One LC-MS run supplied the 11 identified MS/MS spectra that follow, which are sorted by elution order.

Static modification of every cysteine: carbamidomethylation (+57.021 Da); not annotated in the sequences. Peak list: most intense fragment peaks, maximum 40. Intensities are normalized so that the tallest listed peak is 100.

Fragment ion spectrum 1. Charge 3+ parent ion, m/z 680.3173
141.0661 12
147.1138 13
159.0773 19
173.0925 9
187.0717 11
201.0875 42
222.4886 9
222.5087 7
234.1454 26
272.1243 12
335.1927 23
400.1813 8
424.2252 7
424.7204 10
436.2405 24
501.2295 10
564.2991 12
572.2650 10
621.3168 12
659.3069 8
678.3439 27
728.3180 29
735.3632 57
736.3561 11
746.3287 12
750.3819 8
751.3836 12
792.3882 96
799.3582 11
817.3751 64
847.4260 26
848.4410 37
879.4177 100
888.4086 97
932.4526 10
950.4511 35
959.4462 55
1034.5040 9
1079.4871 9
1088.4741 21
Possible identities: {"KADADASSAAAEASGGGGGATTSK at M+1": 0.99}
Explained peaks: 141.0661 [int(AS-H2O)]; 147.1138 [y1]; 159.0773 [int(AS)]; 173.0925 [int(AT)]; 187.0717 [int(AD)]; 201.0875 [int(AE)]; 234.1454 [y2]; 272.1243 [int(AAE)]; 335.1927 [y3]; 400.1813 [b9-H2O++]; 436.2405 [y4]; 501.2295 [b5]; 564.2991 [y6]; 572.2650 [b6]; 621.3168 [y7]; 659.3069 [b7]; 678.3439 [y8]; 728.3180 [b8-H2O]; 735.3632 [y9]; 746.3287 [b8]; 792.3882 [y10]; 799.3582 [b9-H2O]; 817.3751 [b9]; 879.4177 [y11]; 888.4086 [b10]; 932.4526 [y12-H2O]; 950.4511 [y12]; 959.4462 [b11]; 1079.4871 [y13]; 1088.4741 [b12]

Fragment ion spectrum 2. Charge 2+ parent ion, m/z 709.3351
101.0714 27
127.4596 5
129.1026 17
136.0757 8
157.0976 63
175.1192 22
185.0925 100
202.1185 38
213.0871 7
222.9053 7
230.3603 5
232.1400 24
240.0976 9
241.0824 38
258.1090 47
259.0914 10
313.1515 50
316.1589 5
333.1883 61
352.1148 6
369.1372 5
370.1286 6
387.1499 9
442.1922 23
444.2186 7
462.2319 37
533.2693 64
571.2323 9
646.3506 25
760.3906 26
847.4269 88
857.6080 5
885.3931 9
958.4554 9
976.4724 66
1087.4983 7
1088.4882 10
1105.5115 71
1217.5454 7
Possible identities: {"[Formyl]-GVQEESNLAETGR": 0.90}
Explained peaks: 101.0714 [immonium Q]; 157.0976 [a2]; 175.1192 [y1]; 185.0925 [b2]; 232.1400 [y2]; 240.0976 [int(QE-H2O)]; 241.0824 [int(EE-H2O)]; 258.1090 [int(QE)]; 259.0914 [int(EE)]; 313.1515 [b3]; 316.1589 [y3-NH3]; 333.1883 [y3]; 387.1499 [int(QEE)]; 442.1922 [b4]; 444.2186 [y4-H2O]; 462.2319 [y4]; 533.2693 [y5]; 571.2323 [b5]; 646.3506 [y6]; 760.3906 [y7]; 847.4269 [y8]; 885.3931 [b8]; 958.4554 [y9-H2O]; 976.4724 [y9]; 1087.4983 [y10-H2O]; 1088.4882 [y10-NH3]; 1105.5115 [y10]

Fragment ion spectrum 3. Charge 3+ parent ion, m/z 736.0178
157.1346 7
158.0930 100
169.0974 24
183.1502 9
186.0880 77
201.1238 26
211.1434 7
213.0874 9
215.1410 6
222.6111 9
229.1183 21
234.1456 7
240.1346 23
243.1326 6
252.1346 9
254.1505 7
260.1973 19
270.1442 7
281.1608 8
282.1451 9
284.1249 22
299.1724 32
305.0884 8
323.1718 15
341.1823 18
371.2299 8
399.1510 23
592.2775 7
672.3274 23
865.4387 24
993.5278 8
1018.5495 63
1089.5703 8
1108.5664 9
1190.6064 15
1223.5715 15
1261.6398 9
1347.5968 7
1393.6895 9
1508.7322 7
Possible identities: {"NAIDPADDGLDDKGQYQELK at M+1": 0.90}
Explained peaks: 158.0930 [a2]; 169.0974 [int(PA)]; 186.0880 [b2]; 201.1238 [int(ID-CO)]; 213.0874 [int(DP)]; 215.1410 [int(EL-CO)]; 229.1183 [int(ID)]; 243.1326 [int(EL)]; 260.1973 [y2]; 281.1608 [b3-H2O]; 282.1451 [b3-NH3]; 284.1249 [int(DPA)]; 299.1724 [b3]; 371.2299 [y3-H2O]; 399.1510 [int(DPAD)]; 865.4387 [y7]; 993.5278 [y8]; 1108.5664 [y9]; 1223.5715 [y10]; 1393.6895 [y12]; 1508.7322 [y13]

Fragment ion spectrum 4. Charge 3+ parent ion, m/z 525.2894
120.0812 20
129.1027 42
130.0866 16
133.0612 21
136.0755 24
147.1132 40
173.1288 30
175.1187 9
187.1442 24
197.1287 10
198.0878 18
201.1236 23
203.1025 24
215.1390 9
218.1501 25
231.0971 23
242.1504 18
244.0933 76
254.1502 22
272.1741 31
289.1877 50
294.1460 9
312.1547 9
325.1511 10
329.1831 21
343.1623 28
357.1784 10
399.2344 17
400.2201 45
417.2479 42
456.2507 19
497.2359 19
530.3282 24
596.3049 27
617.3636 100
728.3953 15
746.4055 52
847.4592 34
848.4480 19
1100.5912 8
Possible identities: {"VN[Deamidated]QIGTLTESIQAAK": 0.95}
Explained peaks: 129.1027 [y1-H2O]; 130.0866 [y1-NH3]; 147.1132 [y1]; 187.1442 [int(TL-CO)]; 197.1287 [int(TL-H2O)]; 201.1236 [y2-NH3]; 203.1025 [int(TE-CO)]; 215.1390 [int(TL)]; 218.1501 [y2]; 231.0971 [int(TE)]; 242.1504 [int(QI)]; 244.0933 [int(N[Deamidated]Q)]; 289.1877 [y3]; 325.1511 [b3-H2O]; 329.1831 [int(SIQ)]; 343.1623 [b3]; 357.1784 [int(N[Deamidated]QI)]; 399.2344 [y4-H2O]; 400.2201 [y4-NH3]; 417.2479 [y4]; 456.2507 [b4]; 530.3282 [y5]; 596.3049 [b6-H2O]; 617.3636 [y6]; 728.3953 [y7-H2O]; 746.4055 [y7]; 847.4592 [y8]; 1100.5912 [y11-H2O]

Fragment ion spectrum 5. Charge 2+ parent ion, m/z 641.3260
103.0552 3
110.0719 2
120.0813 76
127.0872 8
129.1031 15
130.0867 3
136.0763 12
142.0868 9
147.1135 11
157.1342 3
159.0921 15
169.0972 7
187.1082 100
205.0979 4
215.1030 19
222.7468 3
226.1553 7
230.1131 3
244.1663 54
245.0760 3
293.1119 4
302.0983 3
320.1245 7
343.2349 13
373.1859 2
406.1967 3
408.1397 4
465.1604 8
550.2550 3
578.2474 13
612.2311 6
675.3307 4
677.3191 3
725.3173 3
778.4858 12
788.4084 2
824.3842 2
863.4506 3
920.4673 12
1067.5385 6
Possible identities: {"DVFGDEYIVPK": 0.99}
Explained peaks: 120.0813 [immonium F]; 129.1031 [y1-H2O]; 130.0867 [y1-NH3]; 136.0763 [immonium Y]; 147.1135 [y1]; 187.1082 [a2]; 205.0979 [int(FG)]; 215.1030 [b2]; 226.1553 [y2-H2O]; 244.1663 [y2]; 245.0760 [int(DE)]; 293.1119 [int(EY)]; 302.0983 [int(GDE)]; 320.1245 [int(FGD)]; 343.2349 [y3]; 406.1967 [int(EYI)]; 408.1397 [int(DEY)]; 465.1604 [int(GDEY)]; 863.4506 [y7]; 920.4673 [y8]; 1067.5385 [y9]

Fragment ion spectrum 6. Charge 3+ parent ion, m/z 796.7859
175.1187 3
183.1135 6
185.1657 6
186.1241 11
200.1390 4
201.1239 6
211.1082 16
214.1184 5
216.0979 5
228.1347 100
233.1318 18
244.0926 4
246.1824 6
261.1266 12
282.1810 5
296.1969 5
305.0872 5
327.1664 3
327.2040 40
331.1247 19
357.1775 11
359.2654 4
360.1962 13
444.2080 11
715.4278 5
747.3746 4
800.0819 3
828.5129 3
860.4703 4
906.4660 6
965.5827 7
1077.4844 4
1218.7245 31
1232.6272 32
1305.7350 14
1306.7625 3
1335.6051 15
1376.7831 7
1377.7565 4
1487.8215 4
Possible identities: {"INVISQDIQASPGVHINEIIVK at M+1": 0.90}
Explained peaks: 183.1135 [int(IS-H2O)]; 186.1241 [int(NV-CO)]; 200.1390 [a2]; 201.1239 [int(IS)]; 211.1082 [b2-NH3]; 214.1184 [int(NV)]; 216.0979 [int(SQ)]; 228.1347 [b2]; 244.0926 [int(QD)]; 246.1824 [y2]; 327.2040 [b3]; 331.1247 [int(SQD)]; 357.1775 [int(QDI)]; 359.2654 [y3]; 444.2080 [int(ISQD)]; 715.4278 [y6]; 828.5129 [y7]; 965.5827 [y8]; 1218.7245 [y11]; 1305.7350 [y12]; 1376.7831 [y13]; 1487.8215 [y14-NH3]

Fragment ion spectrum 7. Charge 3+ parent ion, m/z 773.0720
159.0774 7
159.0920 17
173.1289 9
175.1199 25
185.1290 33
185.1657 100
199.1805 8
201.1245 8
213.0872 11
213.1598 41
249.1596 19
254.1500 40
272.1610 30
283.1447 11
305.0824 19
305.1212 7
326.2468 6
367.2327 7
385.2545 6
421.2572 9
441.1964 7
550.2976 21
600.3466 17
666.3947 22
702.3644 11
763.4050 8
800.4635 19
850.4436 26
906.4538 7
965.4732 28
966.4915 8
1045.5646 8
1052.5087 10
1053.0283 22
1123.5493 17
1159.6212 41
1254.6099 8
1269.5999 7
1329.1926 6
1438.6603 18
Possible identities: {"LVLAIRPDWESADSNVEFVR at M+1": 0.99}
Explained peaks: 159.0774 [int(SA)]; 159.0920 [immonium W]; 175.1199 [y1]; 185.1290 [int(LA)]; 185.1657 [a2]; 213.0872 [int(PD)]; 213.1598 [b2]; 326.2468 [b3]; 421.2572 [y3]; 550.2976 [y4]; 763.4050 [y6]; 850.4436 [y7]; 965.4732 [y8]; 1052.5087 [y18++]; 1123.5493 [y10]; 1438.6603 [y12]

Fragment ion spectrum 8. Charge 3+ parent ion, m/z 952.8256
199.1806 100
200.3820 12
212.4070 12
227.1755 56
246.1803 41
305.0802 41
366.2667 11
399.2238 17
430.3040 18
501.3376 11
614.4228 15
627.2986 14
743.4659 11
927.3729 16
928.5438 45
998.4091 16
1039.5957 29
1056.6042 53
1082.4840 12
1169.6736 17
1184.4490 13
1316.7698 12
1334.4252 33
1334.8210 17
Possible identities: {"IIGDICSDHAAAADQFIQNAELAAIVK at M+2": 0.90}
Explained peaks: 199.1806 [a2]; 227.1755 [b2]; 246.1803 [y2]; 399.2238 [b4]; 430.3040 [y4]; 501.3376 [y5]; 614.4228 [y6]; 743.4659 [y7]; 928.5438 [y9]; 1056.6042 [y10]; 1082.4840 [b10]; 1169.6736 [y11]; 1316.7698 [y12]

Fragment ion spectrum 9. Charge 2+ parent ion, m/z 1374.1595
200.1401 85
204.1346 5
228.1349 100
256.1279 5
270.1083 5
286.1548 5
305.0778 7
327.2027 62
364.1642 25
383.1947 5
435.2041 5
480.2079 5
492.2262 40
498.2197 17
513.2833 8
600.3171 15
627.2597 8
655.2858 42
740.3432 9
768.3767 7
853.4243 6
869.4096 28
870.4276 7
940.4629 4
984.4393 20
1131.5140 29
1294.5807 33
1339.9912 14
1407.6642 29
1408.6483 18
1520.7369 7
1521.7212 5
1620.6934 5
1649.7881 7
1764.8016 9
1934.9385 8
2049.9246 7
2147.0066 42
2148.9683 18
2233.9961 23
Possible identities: {"NIVWSPDGLDEILYFDTIYGACGK at M+1": 0.99}
Explained peaks: 200.1401 [a2]; 204.1346 [y2]; 228.1349 [b2]; 270.1083 [int(PDG)]; 286.1548 [int(VW)]; 327.2027 [b3]; 364.1642 [y3]; 383.1947 [int(PDGL)]; 435.2041 [y4]; 492.2262 [y5]; 498.2197 [int(PDGLD)]; 513.2833 [b4]; 600.3171 [b5]; 627.2597 [int(PDGLDE)]; 655.2858 [y6]; 768.3767 [y7]; 869.4096 [b8]; 984.4393 [y9]; 1131.5140 [y10]; 1294.5807 [y11]; 1407.6642 [y12]; 1520.7369 [y13]; 1649.7881 [y14]; 1764.8016 [y15]; 1934.9385 [y17]; 2049.9246 [y18]; 2147.0066 [y19]; 2233.9961 [y20]

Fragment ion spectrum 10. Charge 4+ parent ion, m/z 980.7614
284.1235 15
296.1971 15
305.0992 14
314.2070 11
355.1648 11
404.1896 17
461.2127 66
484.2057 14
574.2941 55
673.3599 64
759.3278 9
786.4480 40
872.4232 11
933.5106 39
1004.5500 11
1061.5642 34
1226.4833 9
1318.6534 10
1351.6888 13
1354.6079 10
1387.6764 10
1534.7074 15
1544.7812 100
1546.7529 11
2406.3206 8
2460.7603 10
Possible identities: {"VTVFQQPHYSEAFITSILLSIPEGAEGAFLVIGGDGR at M+1": 0.85}
Explained peaks: 284.1235 [int(PEG)]; 296.1971 [int(SIL-H2O)]; 314.2070 [int(SIL)]; 404.1896 [y4]; 461.2127 [y5]; 484.2057 [int(PEGAE)]; 574.2941 [y6]; 673.3599 [y7]; 786.4480 [y8]; 933.5106 [y9]; 1004.5500 [y10]; 1061.5642 [y11]; 1318.6534 [y14]; 1387.6764 [b12]; 1534.7074 [b13]; 1544.7812 [y16]

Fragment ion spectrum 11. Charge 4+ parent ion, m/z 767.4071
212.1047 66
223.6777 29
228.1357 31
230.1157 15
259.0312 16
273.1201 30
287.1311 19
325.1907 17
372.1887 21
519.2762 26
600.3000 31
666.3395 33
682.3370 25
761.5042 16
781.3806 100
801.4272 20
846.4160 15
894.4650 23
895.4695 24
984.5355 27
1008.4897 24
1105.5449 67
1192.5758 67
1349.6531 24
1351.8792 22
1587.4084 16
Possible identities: {"TGNVDLVTLALNLYTQGVSPNIDFSDLGK at M+2": 0.85}
Explained peaks: 212.1047 [int(PN)]; 228.1357 [int(LN)]; 230.1157 [int(TQ)]; 273.1201 [b3]; 372.1887 [b4]; 519.2762 [y5]; 600.3000 [b6]; 666.3395 [y6]; 682.3370 [b7-NH3]; 781.3806 [y7]; 894.4650 [y8]; 895.4695 [y8 M+1]; 984.5355 [b10]; 1008.4897 [y9]; 1105.5449 [y10]; 1192.5758 [y11]

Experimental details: Sample from Sordaria macrospora. The sample: genotype: wild type; medium: SWG medium. Proteolytic enzyme: trypsin. Fragment spectra were generated by HCD and measured on Q Exactive HF.